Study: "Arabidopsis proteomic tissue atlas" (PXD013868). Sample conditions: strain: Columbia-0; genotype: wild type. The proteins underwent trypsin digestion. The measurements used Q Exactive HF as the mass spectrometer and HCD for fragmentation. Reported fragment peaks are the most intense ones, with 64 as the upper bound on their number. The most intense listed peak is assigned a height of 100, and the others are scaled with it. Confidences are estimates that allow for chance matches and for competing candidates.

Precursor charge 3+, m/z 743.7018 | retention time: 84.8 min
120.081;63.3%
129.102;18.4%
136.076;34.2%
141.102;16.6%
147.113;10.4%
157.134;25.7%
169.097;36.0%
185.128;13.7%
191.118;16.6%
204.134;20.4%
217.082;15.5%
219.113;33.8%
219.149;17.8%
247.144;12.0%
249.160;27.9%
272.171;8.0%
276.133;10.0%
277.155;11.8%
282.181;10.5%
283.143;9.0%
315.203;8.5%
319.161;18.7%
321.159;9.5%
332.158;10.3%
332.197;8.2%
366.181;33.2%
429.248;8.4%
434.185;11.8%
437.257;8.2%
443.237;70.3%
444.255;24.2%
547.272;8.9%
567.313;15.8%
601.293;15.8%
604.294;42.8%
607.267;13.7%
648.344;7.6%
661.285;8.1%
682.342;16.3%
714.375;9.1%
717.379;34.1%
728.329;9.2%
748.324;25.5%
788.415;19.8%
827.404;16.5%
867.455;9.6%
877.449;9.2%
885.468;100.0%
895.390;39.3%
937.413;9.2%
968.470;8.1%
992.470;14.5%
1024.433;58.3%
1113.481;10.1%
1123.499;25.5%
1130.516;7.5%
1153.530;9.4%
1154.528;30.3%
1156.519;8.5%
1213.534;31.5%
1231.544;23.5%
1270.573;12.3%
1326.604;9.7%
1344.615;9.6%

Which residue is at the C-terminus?
Residue: lysine (K).

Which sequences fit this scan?
LYQDAHVMDGTLPAIGLDN[+0.9840]GK
Posterior probability: 0.99
Other candidates: n/a

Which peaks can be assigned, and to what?
147.11 = y1, 204.13 = y2, 319.16 = y3, 434.19 = y4, 547.27 = y5, 604.29 = y6, 717.38 = y7, 788.42 = y8, 885.47 = y9, 443.24 = y9++, 277.16 = b2, 728.33 = b6, 827.40 = b7, 1231.54 = b11, 1344.62 = b12, 129.10 = y1-H2O, 867.46 = y9-H2O, 1213.53 = b11-H2O, 607.27 = b11-H2O++, 1326.60 = b12-H2O, 249.16 = a2, 141.10 = int(PA-CO), 157.13 = int(AI-CO), 169.10 = int(PA), 185.13 = int(AI), 282.18 = int(LPA), 567.31 = int(PAIGLD), 136.08 = immonium Y

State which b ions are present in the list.
b2, b6, b7, b11 and b12.

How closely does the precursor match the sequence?
Using the theoretical m/z of 743.7001, one obtains an error of +2.3 ppm.

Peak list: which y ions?
y1, y2, y3, y4, y5, y6, y7, y8 and y9.

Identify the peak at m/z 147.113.
At m/z 147.113: y1, corresponding to the last residue (K), charge 1+.